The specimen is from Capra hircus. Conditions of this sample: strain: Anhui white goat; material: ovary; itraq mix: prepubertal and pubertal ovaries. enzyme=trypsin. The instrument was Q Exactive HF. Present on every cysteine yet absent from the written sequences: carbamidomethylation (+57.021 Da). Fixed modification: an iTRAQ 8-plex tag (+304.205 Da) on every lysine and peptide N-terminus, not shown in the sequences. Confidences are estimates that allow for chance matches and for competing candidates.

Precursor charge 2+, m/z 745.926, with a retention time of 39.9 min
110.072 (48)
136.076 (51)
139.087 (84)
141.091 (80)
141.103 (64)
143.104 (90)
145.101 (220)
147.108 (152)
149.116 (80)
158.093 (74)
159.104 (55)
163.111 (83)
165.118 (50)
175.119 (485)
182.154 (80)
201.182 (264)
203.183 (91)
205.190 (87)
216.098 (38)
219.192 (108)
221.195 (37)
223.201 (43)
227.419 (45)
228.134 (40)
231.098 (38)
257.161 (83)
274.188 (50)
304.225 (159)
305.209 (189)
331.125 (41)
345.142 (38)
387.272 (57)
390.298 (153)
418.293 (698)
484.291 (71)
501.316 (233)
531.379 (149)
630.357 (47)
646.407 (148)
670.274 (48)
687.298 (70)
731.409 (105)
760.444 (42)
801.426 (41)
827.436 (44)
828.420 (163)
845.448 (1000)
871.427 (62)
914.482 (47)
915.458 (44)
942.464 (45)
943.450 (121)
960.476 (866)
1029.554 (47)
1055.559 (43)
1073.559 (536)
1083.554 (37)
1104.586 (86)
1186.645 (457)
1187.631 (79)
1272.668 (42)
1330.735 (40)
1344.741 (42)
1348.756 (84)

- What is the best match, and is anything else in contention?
  IIN(deam)NTENLVR (secure, 99%)

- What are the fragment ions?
  845.448 → y7
960.476 → y8
418.293 → b1
1073.559 → y9
175.119 → y1
501.316 → y4
828.420 → y7-NH3
390.298 → a1
531.379 → b2
646.407 → b3
943.450 → y8-NH3
731.409 → y6
1104.586 → b7
257.161 → y2-NH3
158.093 → y1-NH3
484.291 → y4-NH3
387.272 → y3
274.188 → y2
630.357 → y5
942.464 → y8-H2O
827.436 → y7-H2O
760.444 → b4
331.125 → internal N(deam)NT
228.134 → internal NL
216.098 → internal NT
231.098 → internal TE
345.142 → internal NTE